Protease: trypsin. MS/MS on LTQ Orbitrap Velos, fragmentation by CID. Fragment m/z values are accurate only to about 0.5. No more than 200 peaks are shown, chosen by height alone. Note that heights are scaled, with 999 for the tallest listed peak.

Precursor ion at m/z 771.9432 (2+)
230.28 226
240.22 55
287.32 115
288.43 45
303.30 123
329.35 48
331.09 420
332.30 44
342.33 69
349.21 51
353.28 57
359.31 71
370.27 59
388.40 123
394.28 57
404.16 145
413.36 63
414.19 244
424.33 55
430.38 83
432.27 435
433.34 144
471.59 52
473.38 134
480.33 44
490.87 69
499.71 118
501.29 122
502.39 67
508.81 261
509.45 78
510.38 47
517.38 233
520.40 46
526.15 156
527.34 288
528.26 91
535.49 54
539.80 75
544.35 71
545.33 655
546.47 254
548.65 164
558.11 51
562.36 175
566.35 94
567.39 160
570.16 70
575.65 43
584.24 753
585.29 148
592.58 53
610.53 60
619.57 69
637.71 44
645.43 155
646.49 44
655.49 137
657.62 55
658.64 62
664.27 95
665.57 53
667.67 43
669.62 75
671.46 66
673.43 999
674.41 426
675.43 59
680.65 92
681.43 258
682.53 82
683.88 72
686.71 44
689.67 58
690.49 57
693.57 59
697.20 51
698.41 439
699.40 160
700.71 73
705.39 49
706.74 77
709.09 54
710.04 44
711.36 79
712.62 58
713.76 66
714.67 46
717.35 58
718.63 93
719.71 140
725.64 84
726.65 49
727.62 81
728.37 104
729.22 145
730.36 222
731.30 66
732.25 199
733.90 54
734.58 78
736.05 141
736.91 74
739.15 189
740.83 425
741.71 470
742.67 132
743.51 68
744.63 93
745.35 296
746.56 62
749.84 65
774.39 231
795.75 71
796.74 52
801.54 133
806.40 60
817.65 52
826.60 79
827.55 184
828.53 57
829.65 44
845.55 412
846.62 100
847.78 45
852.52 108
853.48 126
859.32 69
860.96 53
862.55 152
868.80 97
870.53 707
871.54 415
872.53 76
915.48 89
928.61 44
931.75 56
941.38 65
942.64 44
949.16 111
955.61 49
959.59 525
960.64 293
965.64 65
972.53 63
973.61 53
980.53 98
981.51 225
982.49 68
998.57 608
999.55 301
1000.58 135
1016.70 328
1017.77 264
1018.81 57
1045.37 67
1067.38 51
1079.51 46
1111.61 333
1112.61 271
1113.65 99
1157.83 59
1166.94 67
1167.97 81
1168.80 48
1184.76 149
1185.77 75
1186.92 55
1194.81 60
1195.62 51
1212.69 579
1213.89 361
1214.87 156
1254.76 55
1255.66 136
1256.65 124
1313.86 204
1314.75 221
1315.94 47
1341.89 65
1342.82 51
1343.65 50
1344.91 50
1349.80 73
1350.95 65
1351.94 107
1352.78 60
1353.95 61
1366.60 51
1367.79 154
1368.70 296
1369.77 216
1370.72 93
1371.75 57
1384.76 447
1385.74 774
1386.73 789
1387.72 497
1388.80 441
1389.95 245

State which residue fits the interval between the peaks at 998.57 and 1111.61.
Observed 113.04, residue mass 113.08, matched to leucine or isoleucine (L/I).

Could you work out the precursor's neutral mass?
From (m/z − 1.00728) × 2 we get 1541.872 Da.

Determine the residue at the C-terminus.
Arginine (R).

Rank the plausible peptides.
[TMT6plex]-TTLQTANGPAALR, very strong

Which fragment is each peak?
[(359.31, "y3"), (430.38, "y4"), (584.24, "y6"), (698.41, "y7"), (870.53, "y9"), (998.57, "y10"), (1111.61, "y11"), (1212.69, "y12"), (331.09, "b1"), (432.27, "b2"), (545.33, "b3"), (673.43, "b4"), (774.39, "b5"), (845.55, "b6"), (959.59, "b7"), (1016.70, "b8"), (1184.76, "b10"), (1255.66, "b11"), (1368.70, "b12"), (567.39, "y6-NH3"), (681.43, "y7-NH3"), (852.52, "y9-H2O"), (853.48, "y9-NH3"), (980.53, "y10-H2O"), (981.51, "y10-NH3"), (414.19, "b2-H2O"), (655.49, "b4-H2O"), (827.55, "b6-H2O"), (303.30, "a1"), (517.38, "a3"), (645.43, "a4"), (527.34, "y5 or b3-H2O"), (433.34, "b2 isotope"), (546.47, "b3 isotope"), (585.29, "y6 isotope"), (674.41, "b4 isotope"), (682.53, "y7-NH3 isotope"), (699.40, "y7 isotope"), (846.62, "b6 isotope"), (871.54, "y9 isotope"), (960.64, "b7 isotope"), (982.49, "y10-NH3 isotope"), (999.55, "y10 isotope"), (1017.77, "b8 isotope"), (1112.61, "y11 isotope"), (1185.77, "b10 isotope"), (1213.89, "y12 isotope"), (1256.65, "b11 isotope"), (1369.77, "b12 isotope")]